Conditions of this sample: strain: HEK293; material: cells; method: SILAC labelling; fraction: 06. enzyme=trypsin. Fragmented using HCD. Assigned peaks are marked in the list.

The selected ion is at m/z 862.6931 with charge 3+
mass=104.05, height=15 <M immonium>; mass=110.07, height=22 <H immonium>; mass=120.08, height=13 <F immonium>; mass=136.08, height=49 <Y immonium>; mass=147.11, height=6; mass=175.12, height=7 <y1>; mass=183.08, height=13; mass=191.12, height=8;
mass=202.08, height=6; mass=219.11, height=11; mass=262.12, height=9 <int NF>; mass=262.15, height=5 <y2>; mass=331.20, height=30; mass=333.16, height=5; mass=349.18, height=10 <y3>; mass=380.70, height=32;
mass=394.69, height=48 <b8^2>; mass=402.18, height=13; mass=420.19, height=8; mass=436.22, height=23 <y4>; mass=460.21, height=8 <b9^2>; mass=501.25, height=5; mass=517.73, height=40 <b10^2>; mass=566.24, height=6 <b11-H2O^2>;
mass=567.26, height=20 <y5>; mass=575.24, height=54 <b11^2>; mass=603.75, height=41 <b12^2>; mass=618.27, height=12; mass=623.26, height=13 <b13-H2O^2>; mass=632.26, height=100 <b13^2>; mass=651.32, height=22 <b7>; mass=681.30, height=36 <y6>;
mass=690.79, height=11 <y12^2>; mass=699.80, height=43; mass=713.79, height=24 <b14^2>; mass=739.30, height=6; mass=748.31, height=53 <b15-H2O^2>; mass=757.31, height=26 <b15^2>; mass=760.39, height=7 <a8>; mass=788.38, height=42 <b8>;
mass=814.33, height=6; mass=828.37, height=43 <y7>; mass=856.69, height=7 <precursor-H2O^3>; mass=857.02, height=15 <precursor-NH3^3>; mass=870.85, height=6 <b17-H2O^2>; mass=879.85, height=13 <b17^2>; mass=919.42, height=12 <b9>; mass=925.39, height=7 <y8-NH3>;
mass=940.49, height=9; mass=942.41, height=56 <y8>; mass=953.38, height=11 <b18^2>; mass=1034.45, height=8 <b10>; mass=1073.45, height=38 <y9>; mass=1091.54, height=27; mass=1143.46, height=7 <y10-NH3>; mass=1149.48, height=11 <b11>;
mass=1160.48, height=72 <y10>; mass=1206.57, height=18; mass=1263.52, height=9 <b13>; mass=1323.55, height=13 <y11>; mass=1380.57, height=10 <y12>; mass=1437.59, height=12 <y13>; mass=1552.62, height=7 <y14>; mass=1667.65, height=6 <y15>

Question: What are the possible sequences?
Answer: (+42.01)-GPPSRGGHMDDGGYSMNFNMSSSR [99%]